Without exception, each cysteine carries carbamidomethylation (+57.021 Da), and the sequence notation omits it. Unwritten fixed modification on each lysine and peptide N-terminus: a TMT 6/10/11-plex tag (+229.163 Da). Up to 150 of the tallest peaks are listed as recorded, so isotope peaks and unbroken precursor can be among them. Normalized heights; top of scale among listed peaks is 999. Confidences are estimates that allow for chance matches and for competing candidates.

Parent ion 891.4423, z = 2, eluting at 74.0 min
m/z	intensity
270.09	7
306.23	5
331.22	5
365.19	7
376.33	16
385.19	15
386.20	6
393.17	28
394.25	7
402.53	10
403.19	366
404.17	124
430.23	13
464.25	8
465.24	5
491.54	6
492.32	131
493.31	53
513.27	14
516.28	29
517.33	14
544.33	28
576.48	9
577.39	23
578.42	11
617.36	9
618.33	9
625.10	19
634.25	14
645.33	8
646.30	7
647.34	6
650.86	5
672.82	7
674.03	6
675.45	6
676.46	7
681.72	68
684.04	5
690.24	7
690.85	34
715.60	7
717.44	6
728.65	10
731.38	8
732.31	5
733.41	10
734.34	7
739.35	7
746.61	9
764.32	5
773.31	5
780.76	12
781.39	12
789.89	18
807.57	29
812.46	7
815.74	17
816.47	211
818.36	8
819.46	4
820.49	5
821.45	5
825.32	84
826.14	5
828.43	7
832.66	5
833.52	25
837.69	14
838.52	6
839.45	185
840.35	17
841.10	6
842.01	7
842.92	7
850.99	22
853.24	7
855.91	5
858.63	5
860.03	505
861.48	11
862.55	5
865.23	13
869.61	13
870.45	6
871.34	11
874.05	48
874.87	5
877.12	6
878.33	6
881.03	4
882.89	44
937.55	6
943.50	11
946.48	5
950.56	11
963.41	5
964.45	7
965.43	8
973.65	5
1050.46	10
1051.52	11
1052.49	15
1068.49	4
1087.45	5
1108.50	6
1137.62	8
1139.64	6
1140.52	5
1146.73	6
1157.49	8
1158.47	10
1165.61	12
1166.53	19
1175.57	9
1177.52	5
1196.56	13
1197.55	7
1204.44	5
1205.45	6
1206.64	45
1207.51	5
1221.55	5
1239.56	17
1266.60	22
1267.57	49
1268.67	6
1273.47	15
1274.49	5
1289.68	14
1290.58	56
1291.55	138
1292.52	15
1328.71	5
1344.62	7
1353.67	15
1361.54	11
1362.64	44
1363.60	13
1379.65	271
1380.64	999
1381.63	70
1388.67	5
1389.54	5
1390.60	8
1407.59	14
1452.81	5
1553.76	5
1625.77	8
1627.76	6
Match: YVPGSSGSSNTLPTAD
Estimated probability: 85%
Mods: only the fixed ones; Theoretical neutral mass: 1780.8682 Da; Matched intensity: 24%; Cleavages seen: 4 of 15; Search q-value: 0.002; From protein: Phospholipase A-2-activating protein (PLAA, Q9Y263); Position in protein: 477-492; Taxon: Homo sapiens; Observed mass: 1780.870 Da; Specificity: one end was not made by the enzyme; Residues whose order the peaks leave open: P3-T11, P13-D16
Matched peaks:
403.19  y(4)
516.28  y(5)
1290.58  y(14)
393.17  b(1)
492.32  b(2)
1266.60  b(11)
1379.65  b(12)
1362.64  b(12)-NH3
394.25  b(1) isotope
404.17  y(4) isotope
493.31  b(2) isotope
1363.60  b(12)-NH3 isotope

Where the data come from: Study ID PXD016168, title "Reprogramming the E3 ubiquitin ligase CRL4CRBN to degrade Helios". Sample origin: Homo sapiens. The peptides result from digestion with trypsin. Recorded with CID fragmentation (instrument: Orbitrap Fusion Lumos). Low-resolution MS/MS; allow 0.5 m/z on fragment masses.